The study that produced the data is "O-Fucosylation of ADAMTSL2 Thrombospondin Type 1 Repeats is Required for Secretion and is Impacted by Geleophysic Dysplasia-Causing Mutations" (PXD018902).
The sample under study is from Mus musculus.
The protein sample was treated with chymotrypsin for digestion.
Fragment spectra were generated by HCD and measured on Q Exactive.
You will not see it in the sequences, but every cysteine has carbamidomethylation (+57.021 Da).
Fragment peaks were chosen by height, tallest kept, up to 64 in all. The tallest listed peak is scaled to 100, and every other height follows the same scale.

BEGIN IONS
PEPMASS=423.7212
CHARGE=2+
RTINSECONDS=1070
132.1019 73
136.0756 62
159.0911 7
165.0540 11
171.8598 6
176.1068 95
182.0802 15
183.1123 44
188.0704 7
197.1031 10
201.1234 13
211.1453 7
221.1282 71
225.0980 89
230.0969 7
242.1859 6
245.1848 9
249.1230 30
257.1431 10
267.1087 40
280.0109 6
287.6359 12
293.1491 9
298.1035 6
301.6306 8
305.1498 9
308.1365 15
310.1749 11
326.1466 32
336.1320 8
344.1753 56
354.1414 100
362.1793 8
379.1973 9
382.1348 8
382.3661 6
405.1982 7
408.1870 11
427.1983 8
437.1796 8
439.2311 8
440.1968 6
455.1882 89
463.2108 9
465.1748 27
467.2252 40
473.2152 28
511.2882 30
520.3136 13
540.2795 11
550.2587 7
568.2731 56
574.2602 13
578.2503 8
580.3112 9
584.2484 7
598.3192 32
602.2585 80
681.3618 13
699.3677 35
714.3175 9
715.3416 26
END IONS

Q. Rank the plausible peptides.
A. FTSHELL - 0.99

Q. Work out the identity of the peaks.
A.
132.1019  y1
221.1282  a2
245.1848  y2
249.1230  b2
301.6306  b5^2
308.1365  TSH-H2O internal
326.1466  TSH internal
336.1320  SHE-H2O internal
354.1414  SHE internal
455.1882  TSHE internal
467.2252  SHEL internal
473.2152  b4
511.2882  y4
574.2602  a5
580.3112  y5-H2O
584.2484  b5-H2O
598.3192  y5
602.2585  b5
681.3618  y6-H2O
699.3677  y6
715.3416  b6

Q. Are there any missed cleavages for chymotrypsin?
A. 2 missed: after F1 and L6.

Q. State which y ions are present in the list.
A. y1, y2, y4, y5 and y6.